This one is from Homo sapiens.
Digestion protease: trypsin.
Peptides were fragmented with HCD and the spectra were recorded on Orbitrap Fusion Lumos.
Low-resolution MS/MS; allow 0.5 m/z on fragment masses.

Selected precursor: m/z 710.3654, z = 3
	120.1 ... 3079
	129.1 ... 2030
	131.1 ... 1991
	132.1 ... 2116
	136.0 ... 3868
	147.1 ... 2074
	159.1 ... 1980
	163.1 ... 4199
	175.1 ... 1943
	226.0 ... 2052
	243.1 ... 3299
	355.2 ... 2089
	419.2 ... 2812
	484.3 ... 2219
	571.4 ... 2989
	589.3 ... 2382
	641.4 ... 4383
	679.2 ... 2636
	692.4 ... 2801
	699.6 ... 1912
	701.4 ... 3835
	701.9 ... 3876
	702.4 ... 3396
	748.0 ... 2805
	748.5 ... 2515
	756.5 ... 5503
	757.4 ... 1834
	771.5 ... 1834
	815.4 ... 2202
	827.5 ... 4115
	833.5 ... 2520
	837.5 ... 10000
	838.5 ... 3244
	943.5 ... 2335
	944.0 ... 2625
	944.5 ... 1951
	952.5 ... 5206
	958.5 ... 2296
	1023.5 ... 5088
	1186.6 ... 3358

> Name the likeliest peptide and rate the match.
NQFQALLQYADPVSAQHAK
Estimated confidence: 0.99

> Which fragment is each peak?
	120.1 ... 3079 Imm-F
	129.1 ... 2030 y1-H2O+
	131.1 ... 1991 unknown
	132.1 ... 2116 unknown
	136.0 ... 3868 Imm-Y
	147.1 ... 2074 y1+
	159.1 ... 1980 unknown
	163.1 ... 4199 unknown
	175.1 ... 1943 unknown
	226.0 ... 2052 b2-NH3+
	243.1 ... 3299 b2+
	355.2 ... 2089 y3+
	419.2 ... 2812 y8++
	484.3 ... 2219 unknown
	571.4 ... 2989 unknown
	589.3 ... 2382 b5+
	641.4 ... 4383 y6+
	679.2 ... 2636 unknown
	692.4 ... 2801 unknown
	699.6 ... 1912 unknown
	701.4 ... 3835 unknown
	701.9 ... 3876 unknown
	702.4 ... 3396 unknown
	748.0 ... 2805 unknown
	748.5 ... 2515 unknown
	756.5 ... 5503 unknown
	757.4 ... 1834 unknown
	771.5 ... 1834 unknown
	815.4 ... 2202 b7+
	827.5 ... 4115 unknown
	833.5 ... 2520 unknown
	837.5 ... 10000 y8+
	838.5 ... 3244 y8+ M+1
	943.5 ... 2335 b8+
	944.0 ... 2625 y17++
	944.5 ... 1951 unknown
	952.5 ... 5206 y9+
	958.5 ... 2296 unknown
	1023.5 ... 5088 y10+
	1186.6 ... 3358 y11+

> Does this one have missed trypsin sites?
No missed cleavages.

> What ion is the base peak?
m/z 837.5 represents y8+, namely the last 8 residues (PVSAQHAK), charge 1+.